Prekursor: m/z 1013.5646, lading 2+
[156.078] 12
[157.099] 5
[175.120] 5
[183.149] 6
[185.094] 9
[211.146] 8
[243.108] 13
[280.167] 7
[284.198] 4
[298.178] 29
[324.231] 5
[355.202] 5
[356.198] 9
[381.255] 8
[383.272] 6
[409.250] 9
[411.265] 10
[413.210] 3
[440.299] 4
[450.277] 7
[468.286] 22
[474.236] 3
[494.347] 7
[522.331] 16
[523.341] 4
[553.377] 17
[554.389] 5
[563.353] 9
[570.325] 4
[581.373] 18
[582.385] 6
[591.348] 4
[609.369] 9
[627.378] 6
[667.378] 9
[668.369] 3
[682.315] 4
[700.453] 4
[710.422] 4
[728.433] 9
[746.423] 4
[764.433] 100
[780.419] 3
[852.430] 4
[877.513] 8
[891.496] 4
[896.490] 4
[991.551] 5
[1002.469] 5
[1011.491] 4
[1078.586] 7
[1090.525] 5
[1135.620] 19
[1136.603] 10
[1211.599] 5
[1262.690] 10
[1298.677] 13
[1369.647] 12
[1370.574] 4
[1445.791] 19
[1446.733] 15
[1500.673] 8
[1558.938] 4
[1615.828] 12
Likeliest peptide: SPLLGIFYGSNLPPTIISH
Conf.: 99%
Molecular formula: C96H148N22O26
Calculated monoisotopic mass: 2025.0935 Da
Bonds covered: 16 of 18
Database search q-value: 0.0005
Source protein: Cubilin (CUBN, O60494)
Residues: 1117-1135
Protein's organism: Homo sapiens
Observed mass: 2025.115 Da
Specificity: one end was not made by the enzyme
Stretches of unproven order: S1-P2, T15-I16
Fragment matches:
764.43 → y7+
298.18 → b3+
468.29 → b5+
1135.62 → y11+
581.37 → b6+
553.38 → a6+
522.33 → internal PPTII
243.11 → y2+
1298.68 → y12+
156.08 → y1+
1615.83 → y15+
411.27 → b4+
1262.69 → b12+
667.38 → y6+
356.20 → y3+
728.43 → b7+
563.35 → b6-H2O+
185.09 → b2+
877.51 → y8+
211.15 → internal PL
1078.59 → y10+
280.17 → b3-H2O+
450.28 → b5-H2O+
183.15 → internal PL-CO
324.23 → internal PLL
157.10 → a2+
991.55 → y9+
746.42 → y7-H2O+
710.42 → b7-H2O+
891.50 → b8+
570.33 → y5+
284.20 → internal LLG

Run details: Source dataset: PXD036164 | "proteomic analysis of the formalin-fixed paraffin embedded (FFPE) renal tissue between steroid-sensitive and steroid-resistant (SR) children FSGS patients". The sample material stems from Homo sapiens. Recorded for this sample: material: kidney biopsy, formalin-fixed paraffin-embedded; clinical group: focal segmental glomerulosclerosis (children). Protease used: trypsin. Fragment spectra were generated by HCD and measured on Q Exactive HF.